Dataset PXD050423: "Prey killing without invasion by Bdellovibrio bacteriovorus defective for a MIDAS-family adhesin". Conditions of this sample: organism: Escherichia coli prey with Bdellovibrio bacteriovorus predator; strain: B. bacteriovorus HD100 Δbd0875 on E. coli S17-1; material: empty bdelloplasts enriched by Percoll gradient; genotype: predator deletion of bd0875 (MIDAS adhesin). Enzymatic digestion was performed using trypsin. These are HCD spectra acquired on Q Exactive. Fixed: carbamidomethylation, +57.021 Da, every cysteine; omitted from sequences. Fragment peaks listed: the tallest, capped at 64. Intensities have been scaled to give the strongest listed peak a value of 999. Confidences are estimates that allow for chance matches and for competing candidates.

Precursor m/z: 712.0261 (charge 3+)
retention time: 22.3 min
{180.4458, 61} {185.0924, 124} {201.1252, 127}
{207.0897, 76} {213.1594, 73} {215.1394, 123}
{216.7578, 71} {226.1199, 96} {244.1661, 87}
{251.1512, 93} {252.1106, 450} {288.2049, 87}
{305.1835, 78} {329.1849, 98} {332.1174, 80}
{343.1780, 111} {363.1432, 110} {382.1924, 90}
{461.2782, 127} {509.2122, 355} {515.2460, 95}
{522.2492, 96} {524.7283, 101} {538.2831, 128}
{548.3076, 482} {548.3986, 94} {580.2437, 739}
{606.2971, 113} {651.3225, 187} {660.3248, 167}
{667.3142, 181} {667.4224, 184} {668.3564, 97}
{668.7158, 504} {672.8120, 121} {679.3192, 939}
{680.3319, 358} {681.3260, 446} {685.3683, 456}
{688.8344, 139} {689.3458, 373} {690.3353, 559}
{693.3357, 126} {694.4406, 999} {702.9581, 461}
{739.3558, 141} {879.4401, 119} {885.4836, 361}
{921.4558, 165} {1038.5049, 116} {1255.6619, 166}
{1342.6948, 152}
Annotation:
- 305.1835: y3
- 461.2782: y5
- 548.3076: y6
- 685.3683: y7
- 885.4836: y9
- 1255.6619: y12
- 1342.6948: y13
- 252.1106: b2
- 509.2122: b4
- 580.2437: b5
- 679.3192: b6
- 879.4401: b8
- 363.1432: b3-H2O
- 651.3225: a6
Candidate: HNEQAVISPSWSIHSGVGTK [0.99]
Mods: none
Calculated mass: 2133.0603 Da
Explained intensity: 40%
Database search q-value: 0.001
Termini: one end was not made by the enzyme
Stretches of unproven order: H1-N2, E3-Q4, P9-W11, S12-I13, G16-V17, G18-K20